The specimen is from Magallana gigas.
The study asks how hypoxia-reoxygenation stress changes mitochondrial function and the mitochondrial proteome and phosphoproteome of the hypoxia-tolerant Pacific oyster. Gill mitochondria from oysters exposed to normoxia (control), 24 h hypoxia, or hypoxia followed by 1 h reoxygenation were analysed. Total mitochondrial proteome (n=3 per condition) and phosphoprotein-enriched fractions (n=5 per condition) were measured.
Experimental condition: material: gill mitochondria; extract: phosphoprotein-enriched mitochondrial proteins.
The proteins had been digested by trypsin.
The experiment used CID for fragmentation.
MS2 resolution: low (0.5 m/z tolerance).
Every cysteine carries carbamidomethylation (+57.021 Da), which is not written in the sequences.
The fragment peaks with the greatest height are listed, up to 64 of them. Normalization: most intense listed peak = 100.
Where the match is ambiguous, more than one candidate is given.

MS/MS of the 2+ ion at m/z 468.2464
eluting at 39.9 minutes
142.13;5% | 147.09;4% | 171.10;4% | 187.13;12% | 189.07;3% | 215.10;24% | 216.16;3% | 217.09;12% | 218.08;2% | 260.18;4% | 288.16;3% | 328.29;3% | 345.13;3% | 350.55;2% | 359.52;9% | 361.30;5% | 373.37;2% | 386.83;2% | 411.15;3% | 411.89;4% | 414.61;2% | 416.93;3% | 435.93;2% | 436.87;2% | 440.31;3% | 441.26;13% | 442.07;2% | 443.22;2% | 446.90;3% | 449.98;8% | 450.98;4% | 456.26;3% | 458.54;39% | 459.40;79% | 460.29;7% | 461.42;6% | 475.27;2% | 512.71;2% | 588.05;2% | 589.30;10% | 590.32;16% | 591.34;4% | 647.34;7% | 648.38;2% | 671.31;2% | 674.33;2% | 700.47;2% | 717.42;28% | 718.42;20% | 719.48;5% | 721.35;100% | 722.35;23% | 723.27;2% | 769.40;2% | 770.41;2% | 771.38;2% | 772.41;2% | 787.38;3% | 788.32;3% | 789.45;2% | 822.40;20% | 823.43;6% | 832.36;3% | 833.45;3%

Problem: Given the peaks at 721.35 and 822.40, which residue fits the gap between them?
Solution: Gap of 101.05 observed, consistent with residue mass 101.05 for threonine (T).

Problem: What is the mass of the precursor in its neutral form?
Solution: 934.478 Da, obtained as 2 × (m/z − 1.00728).

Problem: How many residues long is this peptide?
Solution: The peptide has 8 residues.

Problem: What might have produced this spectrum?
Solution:
#1 ITMDNTIK - firm, 99%

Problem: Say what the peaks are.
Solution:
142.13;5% ? | 147.09;4% y1 | 171.10;4% ? | 187.13;12% a2 | 189.07;3% ? | 215.10;24% b2 | 216.16;3% ? | 217.09;12% ? | 218.08;2% ? | 260.18;4% y2 | 288.16;3% ? | 328.29;3% b3-H2O | 345.13;3% ? | 350.55;2% ? | 359.52;9% ? | 361.30;5% ? | 373.37;2% ? | 386.83;2% ? | 411.15;3% ? | 411.89;4% ? | 414.61;2% ? | 416.93;3% ? | 435.93;2% ? | 436.87;2% ? | 440.31;3% ? | 441.26;13% ? | 442.07;2% ? | 443.22;2% ? | 446.90;3% ? | 449.98;8% ? | 450.98;4% ? | 456.26;3% ? | 458.54;39% ? | 459.40;79% parent-H2O(2+) | 460.29;7% ? | 461.42;6% ? | 475.27;2% ? | 512.71;2% ? | 588.05;2% ? | 589.30;10% ? | 590.32;16% y5 | 591.34;4% y5+i | 647.34;7% ? | 648.38;2% ? | 671.31;2% ? | 674.33;2% ? | 700.47;2% ? | 717.42;28% ? | 718.42;20% ? | 719.48;5% ? | 721.35;100% y6 | 722.35;23% y6+i | 723.27;2% ? | 769.40;2% ? | 770.41;2% ? | 771.38;2% ? | 772.41;2% b7-NH3 | 787.38;3% ? | 788.32;3% ? | 789.45;2% ? | 822.40;20% y7 | 823.43;6% y7+i | 832.36;3% ? | 833.45;3% ?

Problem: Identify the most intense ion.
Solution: Ion: y6. m/z: 721.35. Corresponds to the last 6 residues (MDNTIK), charge 1+.

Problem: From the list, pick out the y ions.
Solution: y1, y2, y5, y6 and y7.

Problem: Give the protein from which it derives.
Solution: CD109 antigen (CGI_10023706, K1QTV1), residues 840 to 847 (not unique: other genes encoding it, 1).

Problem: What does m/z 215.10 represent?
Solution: At m/z 215.10: b2, corresponding to the first 2 residues (IT), charge 1+.